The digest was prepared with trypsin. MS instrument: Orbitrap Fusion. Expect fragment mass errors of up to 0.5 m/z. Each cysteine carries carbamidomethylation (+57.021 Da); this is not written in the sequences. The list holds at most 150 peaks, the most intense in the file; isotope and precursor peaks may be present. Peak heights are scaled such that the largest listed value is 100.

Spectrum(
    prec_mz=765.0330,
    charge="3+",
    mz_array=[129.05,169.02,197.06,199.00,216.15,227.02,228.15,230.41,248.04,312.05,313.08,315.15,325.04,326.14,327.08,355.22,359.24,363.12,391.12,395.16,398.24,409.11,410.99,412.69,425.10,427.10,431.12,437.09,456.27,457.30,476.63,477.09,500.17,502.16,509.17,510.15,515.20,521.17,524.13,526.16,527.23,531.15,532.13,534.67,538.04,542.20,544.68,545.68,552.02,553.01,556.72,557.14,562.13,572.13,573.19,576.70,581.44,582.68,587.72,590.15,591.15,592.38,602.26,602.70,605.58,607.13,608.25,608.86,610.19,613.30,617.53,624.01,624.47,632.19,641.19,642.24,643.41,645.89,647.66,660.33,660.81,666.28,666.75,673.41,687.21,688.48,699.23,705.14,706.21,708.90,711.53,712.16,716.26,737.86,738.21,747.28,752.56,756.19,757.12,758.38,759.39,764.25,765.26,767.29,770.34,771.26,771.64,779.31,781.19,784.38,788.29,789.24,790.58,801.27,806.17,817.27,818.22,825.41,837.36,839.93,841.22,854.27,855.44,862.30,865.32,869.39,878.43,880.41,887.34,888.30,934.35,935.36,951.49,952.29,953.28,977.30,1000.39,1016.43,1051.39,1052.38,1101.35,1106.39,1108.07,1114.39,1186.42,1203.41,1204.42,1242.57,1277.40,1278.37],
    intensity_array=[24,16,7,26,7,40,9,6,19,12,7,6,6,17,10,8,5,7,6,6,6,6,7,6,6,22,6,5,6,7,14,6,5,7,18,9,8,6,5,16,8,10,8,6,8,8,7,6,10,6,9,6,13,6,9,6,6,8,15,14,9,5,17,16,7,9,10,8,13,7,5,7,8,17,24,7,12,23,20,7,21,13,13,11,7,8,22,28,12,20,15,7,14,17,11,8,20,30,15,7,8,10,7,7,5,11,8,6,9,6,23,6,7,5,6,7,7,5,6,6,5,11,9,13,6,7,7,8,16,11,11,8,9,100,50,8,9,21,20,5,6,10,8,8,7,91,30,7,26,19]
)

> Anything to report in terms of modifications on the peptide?
No modifications to list.

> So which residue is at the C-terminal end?
Lysine (K)

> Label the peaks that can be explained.
y2+ +TK at 248.04, y3+ +D at 363.12, y4+ +Y at 526.16, y5+ +D at 641.19, y6+ +D at 756.19, y8+ +PV at 952.29, y8++ at 476.63, y9+ +V at 1051.39, y11+ +PE at 1277.40, y14++ +QVE at 817.27, b5+ at 502.16, b6+ +A at 573.19, b7+ +S at 660.33, b8+ +Q at 788.29, b9+ +V at 887.34, b10+ +E at 1016.43, b12+ +PE at 1242.57, y1-H2O+ at 129.05, y6-H2O+ at 738.21, y8-H2O+ at 934.35, b8-NH3+ at 771.26, b9-H2O+ at 869.39, y4-NH3+ or b10++ at 509.17, y4+ 13C at 527.23, y6+ 13C at 757.12, b8+ 13C at 789.24, b9+ 13C at 888.30, y8+ 13C at 953.28, y9+ 13C at 1052.38, y11+ 13C at 1278.37

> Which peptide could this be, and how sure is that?
1. TKANSASQVEPEVPVDDYDTK	firm

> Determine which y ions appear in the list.
y2, y3, y4, y5, y6, y8, y9, y11 and y14.

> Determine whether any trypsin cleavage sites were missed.
Missed sites: 1, after K2.

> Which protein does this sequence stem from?
Rho termination factor-like (Tery_0149, Q11A30), residues 98 to 118.